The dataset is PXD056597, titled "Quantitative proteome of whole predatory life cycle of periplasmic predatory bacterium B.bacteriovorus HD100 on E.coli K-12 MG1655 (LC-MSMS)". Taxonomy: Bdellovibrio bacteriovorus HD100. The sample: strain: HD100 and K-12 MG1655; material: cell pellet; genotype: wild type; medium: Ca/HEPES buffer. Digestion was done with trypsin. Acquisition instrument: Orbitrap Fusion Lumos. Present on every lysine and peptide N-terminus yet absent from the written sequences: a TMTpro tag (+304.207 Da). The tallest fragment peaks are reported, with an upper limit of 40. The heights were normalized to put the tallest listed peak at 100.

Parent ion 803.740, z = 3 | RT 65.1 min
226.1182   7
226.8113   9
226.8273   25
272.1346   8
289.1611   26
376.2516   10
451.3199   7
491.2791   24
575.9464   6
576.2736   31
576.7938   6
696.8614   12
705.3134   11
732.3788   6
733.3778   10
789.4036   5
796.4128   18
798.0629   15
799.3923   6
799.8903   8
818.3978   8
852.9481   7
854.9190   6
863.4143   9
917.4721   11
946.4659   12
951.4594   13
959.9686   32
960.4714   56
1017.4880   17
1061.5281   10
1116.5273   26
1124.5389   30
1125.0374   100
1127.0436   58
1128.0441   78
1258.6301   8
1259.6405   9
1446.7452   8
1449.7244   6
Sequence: ADQNFRDLQAQLEGTENR
Estimated probability: 0.99
Theoretical neutral mass: 2408.2005 Da; Share of listed intensity explained: 47%; From protein: Probable lipoprotein (lemA, Q6MNN7); Position in protein: 121-138; Species: Bdellovibrio bacteriovorus; Neutral mass: 2408.198 Da; Residues the ladder does not order: Q3-N4, F5-D7, L8-Q9, G14-E16, N17-R18
Peak labels:
y2-NH3: 272.1346
y2: 289.1611
b1: 376.2516
b2: 491.2791
y5: 576.2736
b9 2+: 696.8614
y6: 705.3134
b10 2+: 732.3788
b4: 733.3778
b11 2+: 796.4128
precursor-NH3 3+: 798.0629
y7: 818.3978
b12 2+: 852.9481
b5-NH3: 863.4143
b13 2+: 917.4721
y8: 946.4659
y16-NH3 2+: 951.4594
y16 2+: 959.9686
y16 2+ iso1: 960.4714
y9: 1017.4880
y11: 1258.6301
y11 iso1: 1259.6405